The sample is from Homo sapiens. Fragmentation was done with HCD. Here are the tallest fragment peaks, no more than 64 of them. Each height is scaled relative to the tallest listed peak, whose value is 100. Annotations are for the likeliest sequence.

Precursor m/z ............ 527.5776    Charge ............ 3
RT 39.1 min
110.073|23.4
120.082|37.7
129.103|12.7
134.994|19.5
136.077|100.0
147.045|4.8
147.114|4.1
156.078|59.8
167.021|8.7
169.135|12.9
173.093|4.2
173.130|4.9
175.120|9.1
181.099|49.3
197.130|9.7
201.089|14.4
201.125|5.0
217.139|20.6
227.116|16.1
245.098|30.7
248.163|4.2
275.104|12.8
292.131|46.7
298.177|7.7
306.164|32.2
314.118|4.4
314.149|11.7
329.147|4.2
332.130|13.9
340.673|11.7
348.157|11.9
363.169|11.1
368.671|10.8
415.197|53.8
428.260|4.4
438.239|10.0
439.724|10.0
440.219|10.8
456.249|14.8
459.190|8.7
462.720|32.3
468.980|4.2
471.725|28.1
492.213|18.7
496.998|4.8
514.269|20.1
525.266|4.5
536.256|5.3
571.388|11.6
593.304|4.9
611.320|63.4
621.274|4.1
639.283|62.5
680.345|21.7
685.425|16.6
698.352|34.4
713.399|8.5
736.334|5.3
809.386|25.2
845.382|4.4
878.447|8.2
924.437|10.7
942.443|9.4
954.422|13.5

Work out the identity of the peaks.
156.078 → y_1 +H
227.116 → y_2 +A
314.149 → y_3 +S
415.197 → y_4 +T
514.269 → y_5 +V
611.320 → y_6 +P
306.164 → y_6 2+
698.352 → y_7 +S
845.382 → y_8 +M(+15.99)
942.443 → y_9 +P
471.725 → y_9 2+
292.131 → b_2 +YQ
363.169 → b_3 +A
492.213 → b_4 +E
639.283 → b_5 +F
736.334 → b_6 +P
593.304 → y_6-H2O
680.345 → y_7-H2O
340.673 → y_7-H2O 2+
878.447 → y_9-CH4SO
924.437 → y_9-H2O
439.724 → y_9-CH4SO 2+
462.720 → y_9-H2O 2+
536.256 → y_10-H2O 2+
275.104 → b_2-NH3
621.274 → b_5-H2O
169.135 → int PV-CO
173.093 → int AE-CO
173.130 → int VT-CO
197.130 → int PV
201.089 → int AE
201.125 → int VT
245.098 → int PM(+15.99)
298.177 → int PVT
314.118 → int PM(+15.99)S-H2O
329.147 → int QAE
332.130 → int PM(+15.99)S
348.157 → int AEF
456.249 → int PVTSA
110.073 → H immonium
120.082 → F immonium
136.077 → Y immonium

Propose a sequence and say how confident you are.
YQAEFPM(+15.99)SPVTSAH
Probability: 0.99

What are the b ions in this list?
b2, b3, b4, b5 and b6.

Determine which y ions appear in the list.
y1, y2, y3, y4, y5, y6, y7, y8 and y9.

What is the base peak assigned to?
m/z 136.077 represents Y immonium, namely the immonium ion of tyrosine.